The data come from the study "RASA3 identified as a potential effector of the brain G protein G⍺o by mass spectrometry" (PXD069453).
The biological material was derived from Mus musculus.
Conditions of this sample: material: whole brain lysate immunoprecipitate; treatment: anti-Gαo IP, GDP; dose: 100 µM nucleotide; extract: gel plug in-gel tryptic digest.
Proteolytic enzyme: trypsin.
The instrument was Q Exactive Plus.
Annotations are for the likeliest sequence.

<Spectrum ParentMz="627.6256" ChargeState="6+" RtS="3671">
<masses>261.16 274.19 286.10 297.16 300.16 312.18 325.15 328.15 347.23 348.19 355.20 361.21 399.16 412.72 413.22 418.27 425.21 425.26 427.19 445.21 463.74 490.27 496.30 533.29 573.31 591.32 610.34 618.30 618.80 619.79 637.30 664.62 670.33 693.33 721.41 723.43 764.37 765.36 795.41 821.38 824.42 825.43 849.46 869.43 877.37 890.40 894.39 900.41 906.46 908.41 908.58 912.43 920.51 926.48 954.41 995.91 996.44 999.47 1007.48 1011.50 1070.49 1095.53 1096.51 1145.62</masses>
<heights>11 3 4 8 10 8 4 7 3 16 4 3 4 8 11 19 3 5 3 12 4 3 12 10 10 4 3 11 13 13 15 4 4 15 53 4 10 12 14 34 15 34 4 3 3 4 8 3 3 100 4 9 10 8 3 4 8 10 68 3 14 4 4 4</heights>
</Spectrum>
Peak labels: y2 +HR = 312.18, y3 +I = 425.26, y4 +A = 496.30, y6 +PQ = 721.41, y6(2+) = 361.21, y7 +Q = 849.46, y8 +A = 920.51, y10 +PQ = 1145.62, y10(2+) = 573.31, y14(2+) = 795.41, b8 = 900.41, b17(2+) = 954.41, b3-H2O = 286.10, b18-H2O(2+) = 995.91
Interpretation: SSEPVREDSSGMHHENQTYPPYSPQAQPQAIHR (good)
Modified residues: none | Monoisotopic mass: 3759.7084 Da | Intensity explained: 19% | Cleavages seen: 10 of 32 | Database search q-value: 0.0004 | Protein: Tight junction protein 1 (Tjp1, P39447) | Species: Mus musculus | Measured neutral mass: 3759.710 Da | Residues whose order the peaks leave open: S1-D8, S9-Q17, T18-Y19, P20-S23, P24-Q25, P28-Q29, H32-R33